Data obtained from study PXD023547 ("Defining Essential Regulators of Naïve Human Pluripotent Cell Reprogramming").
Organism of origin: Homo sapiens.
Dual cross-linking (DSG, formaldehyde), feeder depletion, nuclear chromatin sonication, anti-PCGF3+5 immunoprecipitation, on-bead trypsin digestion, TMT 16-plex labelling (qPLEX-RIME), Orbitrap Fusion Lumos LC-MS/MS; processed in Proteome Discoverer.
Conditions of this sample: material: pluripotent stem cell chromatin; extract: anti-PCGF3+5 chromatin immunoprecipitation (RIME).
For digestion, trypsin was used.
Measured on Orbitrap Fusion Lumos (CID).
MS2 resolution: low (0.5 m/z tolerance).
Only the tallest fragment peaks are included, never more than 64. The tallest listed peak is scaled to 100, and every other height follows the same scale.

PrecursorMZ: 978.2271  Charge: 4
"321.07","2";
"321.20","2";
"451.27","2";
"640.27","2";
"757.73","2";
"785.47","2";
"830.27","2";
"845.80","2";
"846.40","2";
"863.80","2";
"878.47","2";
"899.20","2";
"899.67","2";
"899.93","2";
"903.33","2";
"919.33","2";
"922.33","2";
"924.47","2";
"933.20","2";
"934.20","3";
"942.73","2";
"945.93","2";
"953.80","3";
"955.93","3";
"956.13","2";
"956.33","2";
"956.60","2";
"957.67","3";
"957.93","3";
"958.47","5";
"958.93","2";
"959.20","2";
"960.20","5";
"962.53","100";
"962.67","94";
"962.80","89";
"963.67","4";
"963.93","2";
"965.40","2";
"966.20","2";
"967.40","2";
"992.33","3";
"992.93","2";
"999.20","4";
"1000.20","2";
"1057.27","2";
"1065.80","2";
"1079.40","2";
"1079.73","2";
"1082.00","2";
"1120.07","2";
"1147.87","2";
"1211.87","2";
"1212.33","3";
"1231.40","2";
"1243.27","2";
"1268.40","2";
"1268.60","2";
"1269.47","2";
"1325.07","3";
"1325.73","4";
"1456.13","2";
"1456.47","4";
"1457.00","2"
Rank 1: unidentified